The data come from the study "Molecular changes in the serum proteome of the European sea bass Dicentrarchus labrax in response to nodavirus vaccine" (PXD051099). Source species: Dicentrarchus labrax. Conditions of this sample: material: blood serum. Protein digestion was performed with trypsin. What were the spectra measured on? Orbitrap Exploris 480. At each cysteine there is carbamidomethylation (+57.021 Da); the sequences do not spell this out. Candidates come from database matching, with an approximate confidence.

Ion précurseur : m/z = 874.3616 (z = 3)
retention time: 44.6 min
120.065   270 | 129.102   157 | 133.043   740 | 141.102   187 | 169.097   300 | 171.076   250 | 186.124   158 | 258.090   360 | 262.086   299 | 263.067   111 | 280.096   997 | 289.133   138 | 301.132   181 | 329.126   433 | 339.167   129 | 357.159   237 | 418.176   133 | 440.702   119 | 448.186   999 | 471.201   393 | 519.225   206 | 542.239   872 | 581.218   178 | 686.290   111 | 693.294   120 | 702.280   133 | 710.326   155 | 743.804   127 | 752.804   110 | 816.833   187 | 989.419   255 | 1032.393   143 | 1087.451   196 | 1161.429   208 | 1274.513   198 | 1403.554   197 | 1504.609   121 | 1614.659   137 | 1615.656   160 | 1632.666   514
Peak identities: 120.065 = y1, 280.096 = y2, 448.186 = y4, 519.225 = y5, 989.419 = y9, 289.133 = b2, 418.176 = b3, 686.290 = b6, 1032.393 = b9, 1161.429 = b10, 581.218 = b10^2, 1274.513 = b11, 1403.554 = b12, 702.280 = b12^2, 1504.609 = b13, 752.804 = b13^2, 1632.666 = b14, 816.833 = b14^2, 1087.451 = b19^2, 262.086 = y2-H2O, 743.804 = b13-H2O^2, 1614.659 = b14-H2O, 133.043 = a1, 141.102 = AP-CO internal, 169.097 = AP internal, 258.090 = PC internal, 329.126 = PAC internal, 357.159 = PCV internal, 471.201 = PCVN internal, 542.239 = PCVNA internal, 1615.656 = b14-H2O 13C
Sequences that fit: {"CKEGPNCGEELETQPCVNAPACT": "firm, 99%"}
Calculated mass: 2620.0662 Da; Error: -1.2 ppm; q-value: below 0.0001; Protein match: Properdin (A0A8P4KNM1); Location: 664-686; Protein's organism: Dicentrarchus labrax; Measured neutral mass: 2620.063 Da